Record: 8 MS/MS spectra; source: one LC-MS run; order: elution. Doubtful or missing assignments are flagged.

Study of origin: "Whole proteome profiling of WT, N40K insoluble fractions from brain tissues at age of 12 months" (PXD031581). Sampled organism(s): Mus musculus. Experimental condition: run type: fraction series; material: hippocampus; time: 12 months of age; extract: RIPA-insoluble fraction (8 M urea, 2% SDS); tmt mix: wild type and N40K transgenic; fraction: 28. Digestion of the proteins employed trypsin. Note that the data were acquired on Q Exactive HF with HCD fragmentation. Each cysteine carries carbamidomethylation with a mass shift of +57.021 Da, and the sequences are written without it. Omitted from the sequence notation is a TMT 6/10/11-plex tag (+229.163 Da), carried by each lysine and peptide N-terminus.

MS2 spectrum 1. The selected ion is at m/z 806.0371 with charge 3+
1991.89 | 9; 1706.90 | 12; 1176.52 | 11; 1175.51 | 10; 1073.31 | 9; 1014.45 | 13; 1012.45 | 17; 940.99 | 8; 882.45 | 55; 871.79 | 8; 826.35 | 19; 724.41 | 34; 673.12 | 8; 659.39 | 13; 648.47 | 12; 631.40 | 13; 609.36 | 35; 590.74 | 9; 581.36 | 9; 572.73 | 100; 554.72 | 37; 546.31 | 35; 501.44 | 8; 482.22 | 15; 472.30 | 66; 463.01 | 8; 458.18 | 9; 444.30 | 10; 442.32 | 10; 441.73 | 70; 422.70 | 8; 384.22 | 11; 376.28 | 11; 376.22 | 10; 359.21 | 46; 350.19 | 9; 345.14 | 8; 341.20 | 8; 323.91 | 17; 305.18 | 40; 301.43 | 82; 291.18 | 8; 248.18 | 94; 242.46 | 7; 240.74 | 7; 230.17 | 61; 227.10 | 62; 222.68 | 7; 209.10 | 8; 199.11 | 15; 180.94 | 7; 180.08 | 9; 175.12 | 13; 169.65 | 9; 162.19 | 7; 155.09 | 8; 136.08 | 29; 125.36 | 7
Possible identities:
1. ELHASDMPEYSVTNEFCR with an M+2 precursor 0.99
Molecular formula: C100[13C]4H157N26[15N]O35S2; Calculated monoisotopic mass: 2413.0881 Da; Explained intensity: 41%; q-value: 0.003
Marked peaks: b6²⁺ 441.73; b2 472.30; whole tag 230.17; b6 882.45; b1 359.21; b3²⁺ 305.18; b3 609.36; Imm-Y 136.08; y6 826.35; y8 1012.45; y3 482.22; y1 175.12; y9 isotope 1176.52; b5²⁺ 384.22; y9 1175.51; a2 444.30; a3 581.36; int TNE 345.14

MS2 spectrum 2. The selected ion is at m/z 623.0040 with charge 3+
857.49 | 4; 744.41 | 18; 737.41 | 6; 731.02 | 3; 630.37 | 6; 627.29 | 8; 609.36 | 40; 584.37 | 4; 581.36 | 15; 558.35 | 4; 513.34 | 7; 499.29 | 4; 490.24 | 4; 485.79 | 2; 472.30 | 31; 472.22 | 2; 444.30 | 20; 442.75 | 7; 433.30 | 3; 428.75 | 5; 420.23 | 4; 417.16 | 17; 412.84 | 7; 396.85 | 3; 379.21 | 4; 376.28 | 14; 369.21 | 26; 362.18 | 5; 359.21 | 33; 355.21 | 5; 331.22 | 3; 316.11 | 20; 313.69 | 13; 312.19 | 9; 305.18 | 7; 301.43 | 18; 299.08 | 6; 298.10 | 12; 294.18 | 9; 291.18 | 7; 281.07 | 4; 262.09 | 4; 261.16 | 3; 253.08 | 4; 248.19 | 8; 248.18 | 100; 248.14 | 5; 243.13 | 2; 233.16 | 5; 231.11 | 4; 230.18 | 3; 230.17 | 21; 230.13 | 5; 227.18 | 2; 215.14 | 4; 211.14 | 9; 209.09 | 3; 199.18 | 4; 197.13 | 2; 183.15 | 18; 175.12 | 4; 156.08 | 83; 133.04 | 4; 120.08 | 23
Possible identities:
1. TLNADLMM[+15.9949]FAHK with an M+1 precursor 0.50
2. TLNADLM[+15.9949]MFAHK with an M+1 precursor 0.30
Too few site-determining ions to place the modification firmly.
Marked peaks for the leading candidate: Imm-F 120.08; whole tag 230.17; b2 444.30; b5 744.41; y1 376.28; y2 513.34; b6 857.49; y3 584.37; b3 558.35; b1 331.22

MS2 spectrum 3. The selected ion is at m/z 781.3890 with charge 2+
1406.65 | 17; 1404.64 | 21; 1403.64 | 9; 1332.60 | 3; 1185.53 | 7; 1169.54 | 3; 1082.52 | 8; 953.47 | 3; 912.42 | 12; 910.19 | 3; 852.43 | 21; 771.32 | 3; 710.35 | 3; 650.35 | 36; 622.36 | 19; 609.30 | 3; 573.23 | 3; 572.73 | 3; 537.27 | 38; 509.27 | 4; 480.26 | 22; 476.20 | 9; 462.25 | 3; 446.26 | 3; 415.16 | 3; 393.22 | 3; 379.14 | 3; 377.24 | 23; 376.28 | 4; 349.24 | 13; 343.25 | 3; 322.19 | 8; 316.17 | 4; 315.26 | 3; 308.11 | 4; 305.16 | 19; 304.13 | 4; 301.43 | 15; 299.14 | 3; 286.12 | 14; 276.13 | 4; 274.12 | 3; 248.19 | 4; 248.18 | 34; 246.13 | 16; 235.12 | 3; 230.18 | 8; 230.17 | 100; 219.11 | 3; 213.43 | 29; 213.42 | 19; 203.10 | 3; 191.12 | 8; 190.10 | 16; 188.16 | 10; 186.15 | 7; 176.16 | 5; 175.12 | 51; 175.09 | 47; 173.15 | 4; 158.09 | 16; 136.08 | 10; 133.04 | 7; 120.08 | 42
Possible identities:
1. FCIW[+15.9949]TESAFR 0.90
Molecular formula: C69[13C]4H105N16[15N]O19S; Calculated monoisotopic mass: 1560.7598 Da; Explained intensity: 64%; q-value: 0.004
Marked peaks: whole tag 230.17; y1 175.12; Imm-F 120.08; b2 537.27; b3 650.35; b1 377.24; y4 480.26; b4 852.43; a3 622.36; y2-NH3 305.16; y1-NH3 158.09; int CI-CO 246.13; int W[+15.9949]T-H2O 286.12; a1 349.24; y7 912.42; int CIW[+15.9949] 476.20; int AF-CO 191.12; b6 1082.52; y2 322.19; y9 1185.53; Imm-C(cam) 133.04; int W[+15.9949]T-CO 276.13; a2 509.27; int IW[+15.9949] 316.17; int W[+15.9949]T 304.13; b5 953.47; y4-H2O 462.25; y3 393.22; b7 1169.54; y6 710.35; int AF 219.11; int CI 274.12; y5 609.30

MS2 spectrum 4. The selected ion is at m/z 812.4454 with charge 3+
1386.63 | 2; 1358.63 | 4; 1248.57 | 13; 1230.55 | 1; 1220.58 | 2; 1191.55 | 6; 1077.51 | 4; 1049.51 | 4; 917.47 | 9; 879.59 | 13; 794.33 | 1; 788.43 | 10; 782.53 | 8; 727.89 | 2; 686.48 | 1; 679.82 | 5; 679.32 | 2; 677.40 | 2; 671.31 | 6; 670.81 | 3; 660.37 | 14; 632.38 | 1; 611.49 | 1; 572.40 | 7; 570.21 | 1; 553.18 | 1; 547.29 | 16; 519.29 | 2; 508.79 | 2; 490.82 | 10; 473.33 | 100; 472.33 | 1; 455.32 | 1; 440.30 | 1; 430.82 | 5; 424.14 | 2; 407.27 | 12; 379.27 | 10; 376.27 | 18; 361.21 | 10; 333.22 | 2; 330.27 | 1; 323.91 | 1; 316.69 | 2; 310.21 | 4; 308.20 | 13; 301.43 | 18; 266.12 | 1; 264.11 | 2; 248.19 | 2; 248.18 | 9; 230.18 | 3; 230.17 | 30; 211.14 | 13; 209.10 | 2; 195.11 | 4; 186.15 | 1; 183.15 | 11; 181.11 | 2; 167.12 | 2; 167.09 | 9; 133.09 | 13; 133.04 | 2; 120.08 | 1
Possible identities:
1. MWIQECNGHAVPPLVPK with an M+1 precursor 0.99
Molecular formula: C105[13C]8H178N26[15N]2O27S2; Calculated monoisotopic mass: 2433.3067 Da; Explained intensity: 73%; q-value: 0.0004
Marked peaks: y2 473.33; whole tag 230.17; y1 376.27; b2 547.29; b3 660.37; b8 1248.57; int PPL 308.20; y6 879.59; int PL 211.14; int VPPL 407.27; int PL-CO 183.15; b1 361.21; b4 788.43; b5 917.47; y5 782.53; y3 572.40; b7 1191.55; int PLV 310.21; a6 1049.51; b6 1077.51; int PP 195.11; a1 333.22; Imm-C(cam) 133.04; int PP-CO 167.12; a8 1220.58; int HA 209.10; a2 519.29; int HA-CO 181.11; y6²⁺ 440.30; a3 632.38; int GHA 266.12; b8-H2O 1230.55; y2-H2O 455.32

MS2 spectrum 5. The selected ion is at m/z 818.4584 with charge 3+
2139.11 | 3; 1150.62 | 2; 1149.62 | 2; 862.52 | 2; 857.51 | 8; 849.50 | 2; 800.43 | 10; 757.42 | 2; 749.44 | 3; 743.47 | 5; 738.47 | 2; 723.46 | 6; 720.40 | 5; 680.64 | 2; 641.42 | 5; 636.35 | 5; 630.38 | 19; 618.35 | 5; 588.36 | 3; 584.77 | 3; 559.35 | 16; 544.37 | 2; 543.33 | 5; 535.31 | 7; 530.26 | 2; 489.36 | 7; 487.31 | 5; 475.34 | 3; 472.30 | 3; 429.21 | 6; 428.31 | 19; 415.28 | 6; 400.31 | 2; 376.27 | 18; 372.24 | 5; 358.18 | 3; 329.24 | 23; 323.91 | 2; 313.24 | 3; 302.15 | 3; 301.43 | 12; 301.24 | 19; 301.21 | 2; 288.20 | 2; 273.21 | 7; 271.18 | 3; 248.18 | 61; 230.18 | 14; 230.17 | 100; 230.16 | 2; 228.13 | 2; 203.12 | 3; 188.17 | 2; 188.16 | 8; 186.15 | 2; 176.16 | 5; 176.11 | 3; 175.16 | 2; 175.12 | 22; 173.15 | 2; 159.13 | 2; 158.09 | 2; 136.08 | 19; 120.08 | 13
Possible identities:
1. VVMALNYEEKPPYATLR with an M+1 precursor 0.99
Molecular formula: C107[13C]8H184N24[15N]2O30S; Calculated monoisotopic mass: 2451.3601 Da; Explained intensity: 53%; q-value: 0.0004
Marked peaks: whole tag 230.17; b1 329.24; y1 175.12; b2 428.31; b4 630.38; Imm-Y 136.08; a1 301.24; b3 559.35; y7-NH3 800.43; b6 857.51; int PPYA 429.21; y6 720.40; b5 743.47; int VMA 302.15; y2-NH3 271.18; int PPY 358.18; y1-NH3 158.09; a2 400.31; b8 isotope 1150.62; y2 288.20; b8 1149.62; int PPYAT 530.26

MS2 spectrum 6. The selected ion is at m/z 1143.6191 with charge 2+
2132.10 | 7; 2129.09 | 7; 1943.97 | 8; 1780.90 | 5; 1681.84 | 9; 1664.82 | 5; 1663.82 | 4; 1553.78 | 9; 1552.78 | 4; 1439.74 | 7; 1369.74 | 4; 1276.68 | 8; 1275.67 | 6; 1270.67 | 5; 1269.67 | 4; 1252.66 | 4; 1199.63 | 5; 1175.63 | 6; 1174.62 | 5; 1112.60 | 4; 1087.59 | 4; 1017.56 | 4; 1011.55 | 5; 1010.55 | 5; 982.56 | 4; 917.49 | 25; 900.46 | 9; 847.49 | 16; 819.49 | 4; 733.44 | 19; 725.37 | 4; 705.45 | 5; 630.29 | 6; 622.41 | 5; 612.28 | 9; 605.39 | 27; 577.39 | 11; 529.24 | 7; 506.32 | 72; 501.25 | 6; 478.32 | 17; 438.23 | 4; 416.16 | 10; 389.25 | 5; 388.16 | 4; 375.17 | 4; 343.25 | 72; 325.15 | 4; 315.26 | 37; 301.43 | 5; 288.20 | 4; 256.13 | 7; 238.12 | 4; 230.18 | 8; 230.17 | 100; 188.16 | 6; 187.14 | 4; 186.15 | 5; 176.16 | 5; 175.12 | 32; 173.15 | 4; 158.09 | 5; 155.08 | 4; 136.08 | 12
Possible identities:
1. LYVQNYTSAVPGTCLTIR with an M+1 precursor 0.99
Molecular formula: C99[13C]4H166N25[15N]O30S; Calculated monoisotopic mass: 2284.2088 Da; Explained intensity: 81%; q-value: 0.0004
Marked peaks: whole tag 230.17; b1 343.25; b2 506.32; a1 315.26; y1 175.12; b3 605.39; y8 917.49; b4 733.44; a2 478.32; b5 847.49; Imm-Y 136.08; a3 577.39; int PGTC 416.16; y14 isotope 1553.78; y8-NH3 900.46; y12 isotope 1276.68; int PGTCL 529.24; int PGT 256.13; y12 1275.67; y11 isotope 1175.63; int PGTCLT 630.29; b6 isotope 1011.55; a4 705.45; b6 1010.55; y11 1174.62; b9 isotope 1270.67; y3 389.25; y15-NH3 isotope 1664.82; y1-NH3 158.09; b9 1269.67; y2 288.20; a5 819.49; y10 1087.59; y15-NH3 1663.82; int PGT-H2O 238.12; int TCL 375.17; a6 982.56; int PG 155.08; y14 1552.78

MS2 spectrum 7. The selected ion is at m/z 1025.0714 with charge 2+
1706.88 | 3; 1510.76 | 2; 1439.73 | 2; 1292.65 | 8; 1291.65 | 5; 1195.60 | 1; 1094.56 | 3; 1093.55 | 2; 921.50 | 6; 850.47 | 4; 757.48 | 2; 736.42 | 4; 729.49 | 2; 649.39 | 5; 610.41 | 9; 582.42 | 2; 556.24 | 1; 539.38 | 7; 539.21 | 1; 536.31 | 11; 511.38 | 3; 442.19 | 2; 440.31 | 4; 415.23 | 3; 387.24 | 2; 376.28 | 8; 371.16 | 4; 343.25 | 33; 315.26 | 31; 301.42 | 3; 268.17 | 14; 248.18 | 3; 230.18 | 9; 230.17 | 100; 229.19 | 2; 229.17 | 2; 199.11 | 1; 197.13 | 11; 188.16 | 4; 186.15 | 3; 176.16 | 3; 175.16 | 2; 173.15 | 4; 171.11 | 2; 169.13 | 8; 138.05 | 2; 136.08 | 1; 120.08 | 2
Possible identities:
1. IPVAFPTGDANSLCK with an M+1 precursor 0.99
Molecular formula: C86[13C]8H152N20[15N]2O26S; Calculated monoisotopic mass: 2047.1178 Da; Explained intensity: 79%; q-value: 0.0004
Marked peaks: whole tag 230.17; b1 343.25; a1 315.26; int PVA 268.17; y2 536.31; b4 610.41; y10 isotope 1292.65; y1 376.28; b3 539.38; y6 921.50; y10 1291.65; y3 649.39; y4 736.42; int PTGD 371.16; b2 440.31; y5 850.47; a3 511.38; int PVAF 415.23; y8 isotope 1094.56; b5 757.48; int PTGDA 442.19; Imm-F 120.08; y8 1093.55; a4 582.42; a5 729.49; int PTGDAN 556.24

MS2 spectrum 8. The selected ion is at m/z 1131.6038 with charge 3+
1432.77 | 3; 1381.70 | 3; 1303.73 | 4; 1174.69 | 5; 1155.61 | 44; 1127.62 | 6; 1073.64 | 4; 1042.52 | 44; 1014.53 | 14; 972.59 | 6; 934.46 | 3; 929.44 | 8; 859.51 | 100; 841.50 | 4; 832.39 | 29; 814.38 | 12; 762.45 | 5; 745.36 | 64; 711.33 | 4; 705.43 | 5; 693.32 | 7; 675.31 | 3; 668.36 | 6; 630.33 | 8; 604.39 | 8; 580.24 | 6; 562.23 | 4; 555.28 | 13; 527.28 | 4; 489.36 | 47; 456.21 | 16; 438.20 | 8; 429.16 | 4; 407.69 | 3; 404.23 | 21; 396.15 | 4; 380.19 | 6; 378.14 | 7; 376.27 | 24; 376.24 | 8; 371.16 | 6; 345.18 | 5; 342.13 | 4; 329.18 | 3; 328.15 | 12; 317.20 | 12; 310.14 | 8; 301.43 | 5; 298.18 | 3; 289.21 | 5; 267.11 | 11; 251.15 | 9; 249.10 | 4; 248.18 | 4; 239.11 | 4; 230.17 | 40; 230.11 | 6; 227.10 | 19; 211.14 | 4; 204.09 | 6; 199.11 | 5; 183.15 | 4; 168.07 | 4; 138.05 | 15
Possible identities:
1. SSPEDSPIIPETQVLHEETTIPGTDLK with an M+1 precursor 0.98
Molecular formula: C143[13C]8H245N33[15N]2O52; Calculated monoisotopic mass: 3390.7812 Da; Explained intensity: 89%; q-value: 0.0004
Marked peaks: y6 859.51; b5 745.36; y2 489.36; b8 1042.52; b9 1155.61; whole tag 230.17; b6 832.39; y1 376.27; b2 404.23; int PE 227.10; int PETQ 456.21; a8 1014.53; int PETQV 555.28; int PET 328.15; b1 317.20; b6-H2O 814.38; int HE 267.11; int LH 251.15; b4 630.33; int PET-H2O 310.14; b7 929.44; y3 604.39; a2 376.24; int HEE-H2O 378.14; int LHE 380.19; y7 972.59; int TQ 230.11; a9 1127.62; int PGTD 371.16; int PETQVL 668.36; y4 705.43; y9 1174.69; y5 762.45; int PE-CO 199.11; a1 289.21; int PED 342.13; int PI-CO 183.15; int HEE 396.15; int PI 211.14; int HE-CO 239.11; y8 1073.64; y6-H2O 841.50; y10 1303.73; int HE-H2O 249.10; int SPED 429.16; int SPI 298.18; int TQV 329.18; y11 1432.77; b11 1381.70